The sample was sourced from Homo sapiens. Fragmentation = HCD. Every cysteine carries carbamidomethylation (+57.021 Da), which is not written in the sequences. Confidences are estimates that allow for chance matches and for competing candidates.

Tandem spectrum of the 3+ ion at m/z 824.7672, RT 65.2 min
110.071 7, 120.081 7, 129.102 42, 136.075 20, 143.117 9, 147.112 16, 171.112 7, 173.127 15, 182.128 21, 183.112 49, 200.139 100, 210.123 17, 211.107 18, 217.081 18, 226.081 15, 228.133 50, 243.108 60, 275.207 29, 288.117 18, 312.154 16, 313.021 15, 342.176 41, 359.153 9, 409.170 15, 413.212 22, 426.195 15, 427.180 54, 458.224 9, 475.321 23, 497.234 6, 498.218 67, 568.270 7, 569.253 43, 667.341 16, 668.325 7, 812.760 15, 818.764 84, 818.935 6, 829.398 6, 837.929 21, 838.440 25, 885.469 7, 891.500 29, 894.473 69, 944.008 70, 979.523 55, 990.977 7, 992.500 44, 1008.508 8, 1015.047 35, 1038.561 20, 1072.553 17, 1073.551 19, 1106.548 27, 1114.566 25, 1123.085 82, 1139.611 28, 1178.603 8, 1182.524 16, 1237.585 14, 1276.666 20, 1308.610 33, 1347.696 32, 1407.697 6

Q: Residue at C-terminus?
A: The residue is lysine (K).

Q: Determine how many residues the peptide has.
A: Its length is 23 residues.

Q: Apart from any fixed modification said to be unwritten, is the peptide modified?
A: Negative.

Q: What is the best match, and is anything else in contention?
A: {"QVTDAAVLNNVAHTFGLMDTVKK": "99%"}

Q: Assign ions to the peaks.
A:
m/z 147.11: y1
m/z 275.21: y2
m/z 475.32: y4
m/z 891.50: y8
m/z 1038.56: y9
m/z 1139.61: y10
m/z 1276.67: y11
m/z 1347.70: y12
m/z 837.93: y15 2+
m/z 894.47: y16 2+
m/z 944.01: y17 2+
m/z 979.52: y18 2+
m/z 1015.05: y19 2+
m/z 1072.55: y20 2+
m/z 1123.09: y21 2+
m/z 228.13: b2
m/z 667.34: b13 2+
m/z 129.10: y1-H2O
m/z 885.47: y16-H2O 2+
m/z 1114.57: y21-NH3 2+
m/z 210.12: b2-H2O
m/z 211.11: b2-NH3
m/z 312.15: b3-NH3
m/z 426.20: b4-H2O
m/z 427.18: b4-NH3
m/z 497.23: b5-H2O
m/z 498.22: b5-NH3
m/z 568.27: b6-H2O
m/z 569.25: b6-NH3
m/z 668.33: b7-NH3
m/z 1008.51: b10-H2O
m/z 1178.60: b12-H2O
m/z 990.98: b19-NH3 2+
m/z 200.14: a2
m/z 818.76: precursor-H2O 3+
m/z 143.12: int(AV-CO)
m/z 171.11: int(AV)
m/z 217.08: int(TD)
m/z 288.12: int(TDA)
m/z 342.18: int(LNN)
m/z 359.15: int(TDAA)
m/z 110.07: Imm-H
m/z 120.08: Imm-F

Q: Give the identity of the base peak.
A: The signal at m/z 200.139 corresponds to a2, namely the first 2 residues (QV), charge 1+, minus CO.

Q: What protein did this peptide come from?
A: Glucocorticoid modulatory element-binding protein 1 (GMEB1, Q9Y692), residues 297 to 319.

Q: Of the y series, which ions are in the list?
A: y1, y2, y4, y8, y9, y10, y11, y12, y15, y16, y17, y18, y19, y20 and y21.

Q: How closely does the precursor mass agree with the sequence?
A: Theoretical m/z 824.7687; mass error -1.8 ppm.